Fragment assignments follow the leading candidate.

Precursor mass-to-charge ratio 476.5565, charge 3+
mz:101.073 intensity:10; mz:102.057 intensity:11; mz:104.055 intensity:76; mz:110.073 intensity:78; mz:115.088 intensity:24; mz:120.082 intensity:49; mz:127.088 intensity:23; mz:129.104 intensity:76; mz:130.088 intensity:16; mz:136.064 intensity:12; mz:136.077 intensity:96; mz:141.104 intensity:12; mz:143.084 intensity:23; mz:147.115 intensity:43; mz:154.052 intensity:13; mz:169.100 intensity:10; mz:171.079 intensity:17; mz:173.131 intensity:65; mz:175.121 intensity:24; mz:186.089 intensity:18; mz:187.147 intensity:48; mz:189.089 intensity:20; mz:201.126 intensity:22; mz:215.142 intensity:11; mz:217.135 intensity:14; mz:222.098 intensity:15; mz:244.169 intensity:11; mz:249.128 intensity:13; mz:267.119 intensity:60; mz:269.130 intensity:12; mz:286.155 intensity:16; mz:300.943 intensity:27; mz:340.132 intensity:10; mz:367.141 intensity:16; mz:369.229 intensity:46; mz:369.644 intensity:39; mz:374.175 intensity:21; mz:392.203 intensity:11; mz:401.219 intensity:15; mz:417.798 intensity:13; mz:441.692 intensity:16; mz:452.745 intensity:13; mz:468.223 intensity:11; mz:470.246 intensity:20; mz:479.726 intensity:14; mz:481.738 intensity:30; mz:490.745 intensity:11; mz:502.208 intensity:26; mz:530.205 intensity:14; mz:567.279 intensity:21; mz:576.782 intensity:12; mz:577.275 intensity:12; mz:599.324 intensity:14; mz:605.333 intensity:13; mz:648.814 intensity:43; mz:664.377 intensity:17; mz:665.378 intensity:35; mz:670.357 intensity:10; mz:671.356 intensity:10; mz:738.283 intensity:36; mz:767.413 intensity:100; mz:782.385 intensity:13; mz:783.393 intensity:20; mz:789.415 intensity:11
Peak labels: 175.121 [y1]; 369.229 [y3]; 599.324 [y5]; 670.357 [y6]; 767.413 [y7]; 452.745 [y8^2]; 567.279 [y10^2]; 648.814 [y11^2]; 267.119 [a2]; 367.141 [internal-DNH]; 530.205 [internal-YDNH]; 102.057 [imm E]; 104.055 [imm M]; 110.073 [imm H]; 136.077 [imm Y]
Candidate: MYDNHPATEPPR (99%)
Elemental formula: C61H90N18O20S | Monoisotopic mass: 1426.6299 Da | Precursor mass error: +12.4 ppm | Bonds covered: 8 of 11 | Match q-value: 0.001 | Neutral mass: 1426.648 Da | Order not fixed by the main ion series: D3-N4, T8-E9

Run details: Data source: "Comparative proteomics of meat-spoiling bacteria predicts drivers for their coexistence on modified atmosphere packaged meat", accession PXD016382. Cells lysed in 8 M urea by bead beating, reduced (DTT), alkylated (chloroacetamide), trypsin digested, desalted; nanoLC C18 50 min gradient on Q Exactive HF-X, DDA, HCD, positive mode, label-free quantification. Conditions of this sample: material: bacterial cells; medium: meat simulation medium; time: exponential growth phase. Enzymatic digestion was performed using trypsin. Instrument: Q Exactive HF-X (fragmentation by HCD).